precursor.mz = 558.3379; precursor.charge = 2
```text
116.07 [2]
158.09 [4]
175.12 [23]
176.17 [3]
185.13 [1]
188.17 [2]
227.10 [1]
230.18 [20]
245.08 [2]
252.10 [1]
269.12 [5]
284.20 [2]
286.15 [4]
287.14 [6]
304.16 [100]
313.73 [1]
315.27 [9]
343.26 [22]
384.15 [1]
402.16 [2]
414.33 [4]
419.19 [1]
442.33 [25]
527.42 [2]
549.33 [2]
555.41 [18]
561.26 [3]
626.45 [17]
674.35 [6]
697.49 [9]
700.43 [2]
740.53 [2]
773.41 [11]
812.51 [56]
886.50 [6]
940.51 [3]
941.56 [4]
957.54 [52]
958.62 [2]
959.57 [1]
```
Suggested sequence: (tmt)-LVIAADER (99%)
Formula: C46[13C]4H87N12[15N]O15 | Monoisotopic mass: 1114.6549 Da | Error: +5.7 ppm | Matched intensity: 76% | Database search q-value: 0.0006 | Species: Escherichia coli | Termini: one end was not made by the enzyme | Residues whose order the peaks leave open: none
Fragment annotation:
ion	m/z
y(1)	175.12
y(2)	304.16
y(3)	419.19
y(5)	561.26
y(6)	674.35
y(7)	773.41
b(1)	343.26
b(2)	442.33
b(3)	555.41
b(4)	626.45
b(5)	697.49
b(6)	812.51
b(7)	941.56
y(1)-NH3	158.09
y(2)-H2O	286.15
y(2)-NH3	287.14
y(3)-NH3	402.16
a(1)	315.27
a(2)	414.33
a(3)	527.42
parent-H2O 2+	549.33
int. IA	185.13
int. DE	245.08
int. VIA	284.20

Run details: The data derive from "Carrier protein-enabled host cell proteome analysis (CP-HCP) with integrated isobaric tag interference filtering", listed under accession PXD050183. Organism: Escherichia coli. Experimental condition: strain: DH5-alpha; material: cell lysate digest; medium: LB broth. The proteins had been digested by trypsin. Peptides were fragmented with HCD and the spectra were recorded on Orbitrap Fusion.